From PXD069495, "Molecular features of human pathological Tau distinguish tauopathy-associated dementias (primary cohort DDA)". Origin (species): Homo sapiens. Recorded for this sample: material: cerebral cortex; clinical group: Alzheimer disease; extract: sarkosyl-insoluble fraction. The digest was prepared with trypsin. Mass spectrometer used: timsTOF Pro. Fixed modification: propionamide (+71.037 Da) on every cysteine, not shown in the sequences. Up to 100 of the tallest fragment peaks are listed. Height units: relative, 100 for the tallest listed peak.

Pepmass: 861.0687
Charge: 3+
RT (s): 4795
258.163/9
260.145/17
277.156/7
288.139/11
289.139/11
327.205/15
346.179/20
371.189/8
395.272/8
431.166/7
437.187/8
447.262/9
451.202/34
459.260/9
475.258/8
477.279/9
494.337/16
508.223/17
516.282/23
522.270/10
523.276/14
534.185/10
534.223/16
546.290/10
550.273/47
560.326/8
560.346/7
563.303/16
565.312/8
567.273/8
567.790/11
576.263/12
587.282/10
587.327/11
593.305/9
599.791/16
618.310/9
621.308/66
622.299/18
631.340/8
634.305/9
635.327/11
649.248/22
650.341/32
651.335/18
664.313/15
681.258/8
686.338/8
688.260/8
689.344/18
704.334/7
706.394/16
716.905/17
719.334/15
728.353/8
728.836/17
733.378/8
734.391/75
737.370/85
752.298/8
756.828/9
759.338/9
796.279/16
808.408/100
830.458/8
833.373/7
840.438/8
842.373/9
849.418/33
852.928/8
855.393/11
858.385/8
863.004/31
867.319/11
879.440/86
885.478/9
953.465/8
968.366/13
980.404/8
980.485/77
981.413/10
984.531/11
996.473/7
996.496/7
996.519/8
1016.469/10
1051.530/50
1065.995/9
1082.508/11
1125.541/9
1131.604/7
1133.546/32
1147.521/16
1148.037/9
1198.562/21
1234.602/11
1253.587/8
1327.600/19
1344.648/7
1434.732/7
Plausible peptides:
- LCYVALDFEQEM(ox)ATAASSSSLEK with an M+1 precursor - 0.80
- LCYVALDFEQ(deam)EM(ox)ATAASSSSLEK - 0.10
A deamidated peptide is hard to tell from a heavier isotope of the unmodified one.
Peak labels, assuming the first:
- a2, 260.145
- b2, 288.139
- internal-CYV, 437.187
- internal-YVAL, 447.262
- b3, 451.202
- internal-CYVA, 508.223
- internal-EQEM(ox), 534.185
- internal-FEQE, 534.223
- b4, 550.273
- y5, 563.303
- y12-CH4SO²⁺, 567.790
- y12²⁺, 599.791
- b5, 621.308
- y6, 650.341
- y13²⁺, 664.313
- a6, 706.394
- y14-H2O²⁺, 719.334
- b6, 734.391
- y7, 737.370
- y8, 808.408
- b7, 849.418
- y9, 879.440
- y10, 980.485
- b8, 996.496
- y11, 1051.530
- b9, 1125.541
- y12, 1198.562
- b10, 1253.587
- y13, 1327.600